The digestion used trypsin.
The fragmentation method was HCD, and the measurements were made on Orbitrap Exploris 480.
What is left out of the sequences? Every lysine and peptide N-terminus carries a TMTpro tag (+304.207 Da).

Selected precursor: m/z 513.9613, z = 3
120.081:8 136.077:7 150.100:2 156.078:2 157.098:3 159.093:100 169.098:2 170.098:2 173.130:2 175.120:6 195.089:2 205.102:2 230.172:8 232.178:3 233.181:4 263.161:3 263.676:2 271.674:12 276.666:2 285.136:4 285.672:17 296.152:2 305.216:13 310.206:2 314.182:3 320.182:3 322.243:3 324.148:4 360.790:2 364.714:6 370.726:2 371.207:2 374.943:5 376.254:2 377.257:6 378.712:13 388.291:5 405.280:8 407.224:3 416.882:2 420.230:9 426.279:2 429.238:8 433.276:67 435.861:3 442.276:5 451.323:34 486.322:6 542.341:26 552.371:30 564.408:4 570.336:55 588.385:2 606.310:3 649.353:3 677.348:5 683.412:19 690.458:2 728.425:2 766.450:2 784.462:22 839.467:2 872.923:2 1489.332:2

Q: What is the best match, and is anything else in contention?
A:
* QHWTMTK - 95%

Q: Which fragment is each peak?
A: 159.093 = immonium W; 276.666 = b2-H2O++; 285.672 = b2++; 296.152 = int(HW-CO); 305.216 = intact tag; 324.148 = int(HW); 378.712 = b3++; 405.280 = a1; 420.230 = b4-H2O++; 429.238 = b4++; 433.276 = b1; 451.323 = y1; 542.341 = a2; 552.371 = y2; 570.336 = b2; 683.412 = y3; 728.425 = a3; 766.450 = y4-H2O; 784.462 = y4

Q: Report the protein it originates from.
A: Transcription intermediary factor 1-beta (Trim28, Q62318), residues 332 to 338.

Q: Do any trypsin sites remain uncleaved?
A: No missed cleavages.

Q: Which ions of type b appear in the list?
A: b1, b2, b3 and b4.